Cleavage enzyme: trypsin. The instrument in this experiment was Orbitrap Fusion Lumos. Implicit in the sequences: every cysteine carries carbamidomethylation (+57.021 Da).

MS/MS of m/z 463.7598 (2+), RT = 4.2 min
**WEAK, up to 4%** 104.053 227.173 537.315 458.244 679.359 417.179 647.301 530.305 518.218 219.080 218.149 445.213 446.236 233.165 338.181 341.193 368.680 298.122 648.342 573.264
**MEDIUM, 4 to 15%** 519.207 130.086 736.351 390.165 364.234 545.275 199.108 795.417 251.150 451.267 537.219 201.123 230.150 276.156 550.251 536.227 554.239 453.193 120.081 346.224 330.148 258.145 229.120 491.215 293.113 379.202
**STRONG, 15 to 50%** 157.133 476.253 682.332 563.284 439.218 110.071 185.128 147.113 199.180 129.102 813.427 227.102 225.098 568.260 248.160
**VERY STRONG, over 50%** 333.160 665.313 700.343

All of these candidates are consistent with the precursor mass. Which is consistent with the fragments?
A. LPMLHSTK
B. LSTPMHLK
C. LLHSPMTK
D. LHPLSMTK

Answer: C, LLHSPMTK.

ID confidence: 0.99
Assigned peaks: 147.113 y1, 248.160 y2, 379.202 y3, 476.253 y4, 563.284 y5, 700.343 y6, 813.427 y7, 227.173 b2, 364.234 b3, 451.267 b4, 679.359 b6, 129.102 y1-18, 130.086 y1-17, 230.150 y2-18, 458.244 y4-18, 545.275 y5-18, 682.332 y6-18, 795.417 y7-18, 346.224 b3-18, 530.305 b5-18, 199.180 a2, 225.098 HS internal, 251.150 LH internal, 330.148 PMT internal, 338.181 LHS internal, 417.179 SPMT internal, 453.193 HSPM internal, 104.053 imm M, 110.071 imm H